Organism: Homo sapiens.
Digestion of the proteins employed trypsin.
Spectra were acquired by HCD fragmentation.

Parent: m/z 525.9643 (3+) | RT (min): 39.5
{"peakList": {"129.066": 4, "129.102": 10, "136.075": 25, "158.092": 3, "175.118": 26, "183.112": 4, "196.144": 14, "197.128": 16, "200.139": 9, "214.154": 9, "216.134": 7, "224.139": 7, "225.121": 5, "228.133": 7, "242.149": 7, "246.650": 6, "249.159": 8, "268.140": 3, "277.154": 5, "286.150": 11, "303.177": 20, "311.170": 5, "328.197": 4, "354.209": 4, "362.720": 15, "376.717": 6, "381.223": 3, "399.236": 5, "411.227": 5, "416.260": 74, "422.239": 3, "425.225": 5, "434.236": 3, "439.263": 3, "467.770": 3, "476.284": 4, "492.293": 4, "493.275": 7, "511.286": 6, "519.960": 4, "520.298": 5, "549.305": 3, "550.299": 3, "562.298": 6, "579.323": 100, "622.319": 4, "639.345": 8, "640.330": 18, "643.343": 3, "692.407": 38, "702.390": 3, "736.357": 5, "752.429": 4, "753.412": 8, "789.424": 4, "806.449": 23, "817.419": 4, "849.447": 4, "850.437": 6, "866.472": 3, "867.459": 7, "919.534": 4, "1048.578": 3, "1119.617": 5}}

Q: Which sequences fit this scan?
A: QLSKAEINLYLQR
Estimated confidence: confident, 99%

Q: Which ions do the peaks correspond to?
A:
175.118,y1
303.177,y2
416.260,y3
579.323,y4
692.407,y5
806.449,y6
919.534,y7
1048.578,y8
1119.617,y9
242.149,b2
158.092,y1-17
286.150,y2-17
399.236,y3-17
562.298,y4-17
789.424,y6-17
224.139,b2-18
225.121,b2-17
311.170,b3-18
439.263,b4-18
511.286,b5-17
639.345,b6-18
640.330,b6-17
752.429,b7-18
753.412,b7-17
376.717,b7-18^2
866.472,b8-18
867.459,b8-17
434.236,b8-17^2
214.154,a2
519.960,precursor-18^3
200.139,internal-KA
216.134,internal-SK
228.133,internal-IN
249.159,internal-LY-28
277.154,internal-LY
136.075,immonium Y
520.298,precursor-18^3 isotope

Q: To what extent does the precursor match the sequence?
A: From the calculated m/z, 525.9666, an error of -4.4 ppm follows.

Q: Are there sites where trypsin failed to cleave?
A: 1, after K4.